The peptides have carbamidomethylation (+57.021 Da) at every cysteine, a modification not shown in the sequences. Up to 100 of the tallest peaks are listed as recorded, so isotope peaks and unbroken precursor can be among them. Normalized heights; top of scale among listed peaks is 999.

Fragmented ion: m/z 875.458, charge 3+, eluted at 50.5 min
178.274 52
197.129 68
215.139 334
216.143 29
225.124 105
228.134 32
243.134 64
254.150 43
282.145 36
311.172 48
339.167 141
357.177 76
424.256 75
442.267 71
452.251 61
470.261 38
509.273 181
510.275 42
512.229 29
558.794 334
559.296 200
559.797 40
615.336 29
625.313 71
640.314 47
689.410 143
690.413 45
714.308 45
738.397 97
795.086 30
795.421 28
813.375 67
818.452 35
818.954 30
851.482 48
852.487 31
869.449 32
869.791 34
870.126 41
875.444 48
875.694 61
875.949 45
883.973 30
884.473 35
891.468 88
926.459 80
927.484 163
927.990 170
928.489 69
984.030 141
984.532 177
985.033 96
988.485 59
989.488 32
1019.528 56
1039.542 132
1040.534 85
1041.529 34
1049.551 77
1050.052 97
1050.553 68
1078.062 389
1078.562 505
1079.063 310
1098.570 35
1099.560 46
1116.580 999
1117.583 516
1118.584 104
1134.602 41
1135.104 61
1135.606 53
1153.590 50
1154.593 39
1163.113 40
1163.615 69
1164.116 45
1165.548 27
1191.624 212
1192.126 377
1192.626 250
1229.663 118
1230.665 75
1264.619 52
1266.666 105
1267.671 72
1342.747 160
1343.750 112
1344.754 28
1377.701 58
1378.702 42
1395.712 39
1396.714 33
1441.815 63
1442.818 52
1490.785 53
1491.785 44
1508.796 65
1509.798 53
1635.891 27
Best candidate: ELGGLGMLSMGHVLIPQSDLRWSK
Match confidence: 99%
Lower-ranked matches: none found
PTMs: none
Bond coverage: 16 of 23
Observed mass: 2623.352 Da
Residues whose order the peaks leave open: E1-L2, G11-H12, S18-D19, L20-K24
Fragment annotation:
m/z 215.139: a2
m/z 216.143: a2 M+1
m/z 225.124: b2-H2O
m/z 228.134: int. LGG
m/z 243.134: b2
m/z 282.145: b3-H2O
m/z 339.167: b4-H2O
m/z 357.177: b4
m/z 442.267: a5
m/z 452.251: b5-H2O
m/z 470.261: b5
m/z 509.273: b6-H2O
m/z 510.275: b6-H2O M+1
m/z 558.794: y9^2
m/z 559.296: y9^2 M+1
m/z 559.797: y9^2 M+2
m/z 615.336: y10^2
m/z 640.314: b7-H2O
m/z 689.410: y5
m/z 690.413: y5 M+1
m/z 818.452: y14^2
m/z 818.954: y14^2 M+1
m/z 883.973: y15^2
m/z 884.473: y15^2 M+1
m/z 891.468: y7
m/z 927.484: y16^2
m/z 927.990: y16^2 M+1
m/z 928.489: y16^2 M+2
m/z 984.030: y17^2
m/z 984.532: y17^2 M+1
m/z 985.033: y17^2 M+2
m/z 1019.528: y8
m/z 1049.551: y18^2
m/z 1050.052: y18^2 M+1
m/z 1050.553: y18^2 M+2
m/z 1078.062: y19^2
m/z 1078.562: y19^2 M+1
m/z 1079.063: y19^2 M+2
m/z 1098.570: y9-H2O
m/z 1099.560: y9-NH3
m/z 1116.580: y9
m/z 1117.583: y9 M+1
m/z 1118.584: y9 M+2
m/z 1134.602: y20^2
m/z 1135.104: y20^2 M+1
m/z 1135.606: y20^2 M+2
m/z 1163.113: y21^2
m/z 1163.615: y21^2 M+1
m/z 1164.116: y21^2 M+2
m/z 1165.548: b12-H2O
m/z 1191.624: y22^2
m/z 1192.126: y22^2 M+1
m/z 1192.626: y22^2 M+2
m/z 1229.663: y10
m/z 1230.665: y10 M+1
m/z 1264.619: b13-H2O
m/z 1342.747: y11
m/z 1343.750: y11 M+1
m/z 1344.754: y11 M+2
m/z 1377.701: b14-H2O
m/z 1378.702: b14-H2O M+1
m/z 1395.712: b14
m/z 1396.714: b14 M+1
m/z 1441.815: y12
m/z 1442.818: y12 M+1
m/z 1490.785: b15-H2O
m/z 1491.785: b15-H2O M+1
m/z 1508.796: b15
m/z 1509.798: b15 M+1
m/z 1635.891: y14

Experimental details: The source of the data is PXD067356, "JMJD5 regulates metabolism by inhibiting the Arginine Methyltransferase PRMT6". The study covers Homo sapiens and Mus musculus. Recorded for this sample: genotype: JMJD5 catalytically dead mutant. The peptides come from proteins digested with trypsin. Fragmentation was carried out by HCD, with Orbitrap Fusion Lumos as the instrument.